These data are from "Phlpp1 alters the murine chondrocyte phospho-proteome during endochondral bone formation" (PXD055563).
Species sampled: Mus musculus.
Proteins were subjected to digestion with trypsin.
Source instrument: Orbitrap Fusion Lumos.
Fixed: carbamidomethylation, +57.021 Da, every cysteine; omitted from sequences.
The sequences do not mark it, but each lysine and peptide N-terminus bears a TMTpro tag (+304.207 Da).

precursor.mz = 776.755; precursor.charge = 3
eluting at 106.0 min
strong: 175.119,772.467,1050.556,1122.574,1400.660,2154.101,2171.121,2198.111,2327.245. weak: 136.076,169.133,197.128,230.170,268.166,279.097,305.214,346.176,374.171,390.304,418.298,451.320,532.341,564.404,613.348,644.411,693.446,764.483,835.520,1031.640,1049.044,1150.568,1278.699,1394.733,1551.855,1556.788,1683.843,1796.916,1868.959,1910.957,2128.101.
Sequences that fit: {"LNPQTGLIDYDQLALTAR plus a sodium ion in place of a proton (+21.982 Da), site not determined": 0.40}
Fragment annotation:
y1: 175.119
y6: 644.411
y7: 772.467
y9: 1050.556
y16: 1796.916
y17: 1910.957
b1: 418.298
b2: 532.341
b9: 1278.699
b11: 1556.788
b14: 1868.959
a1: 390.304
imm Y: 136.076
whole tag: 305.214